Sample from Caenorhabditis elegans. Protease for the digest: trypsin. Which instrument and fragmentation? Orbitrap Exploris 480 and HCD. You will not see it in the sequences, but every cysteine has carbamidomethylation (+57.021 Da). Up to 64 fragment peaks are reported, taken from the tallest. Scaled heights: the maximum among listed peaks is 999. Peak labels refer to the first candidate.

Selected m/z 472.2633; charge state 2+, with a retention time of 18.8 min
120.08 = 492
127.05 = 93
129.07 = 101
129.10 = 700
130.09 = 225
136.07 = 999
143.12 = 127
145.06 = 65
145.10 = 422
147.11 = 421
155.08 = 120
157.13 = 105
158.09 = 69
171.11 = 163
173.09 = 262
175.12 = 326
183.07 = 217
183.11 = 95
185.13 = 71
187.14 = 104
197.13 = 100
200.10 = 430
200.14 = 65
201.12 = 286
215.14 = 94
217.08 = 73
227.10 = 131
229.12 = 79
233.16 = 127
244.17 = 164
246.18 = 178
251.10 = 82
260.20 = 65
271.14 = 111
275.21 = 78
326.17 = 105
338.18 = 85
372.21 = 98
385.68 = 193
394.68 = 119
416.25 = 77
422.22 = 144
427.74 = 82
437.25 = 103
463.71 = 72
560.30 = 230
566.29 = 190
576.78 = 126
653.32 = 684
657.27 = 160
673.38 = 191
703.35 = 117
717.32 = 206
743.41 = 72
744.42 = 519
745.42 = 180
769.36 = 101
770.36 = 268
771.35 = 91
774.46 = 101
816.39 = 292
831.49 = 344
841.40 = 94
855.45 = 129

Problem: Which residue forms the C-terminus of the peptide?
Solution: K, that is, lysine.

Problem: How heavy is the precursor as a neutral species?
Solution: A neutral mass of 942.512 Da follows from (m/z − 1.00728) × 2.

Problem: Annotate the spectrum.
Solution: y1-H2O at 129.10, y7 at 744.42, b2 at 200.10, y1 at 147.11, y5 at 560.30, y1-NH3 at 130.09, b2-NH3 at 183.07, y6 at 673.38, y8-NH3 at 855.45, b3 at 271.14, b5-H2O at 437.25, y8-H2O^2+ at 427.74, y2 at 260.20

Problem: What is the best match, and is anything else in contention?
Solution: AQALADNIK
Estimated confidence: 0.99

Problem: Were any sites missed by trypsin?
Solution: There are none.

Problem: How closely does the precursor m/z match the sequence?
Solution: Error -1.5 ppm vs. calculated m/z 472.2640.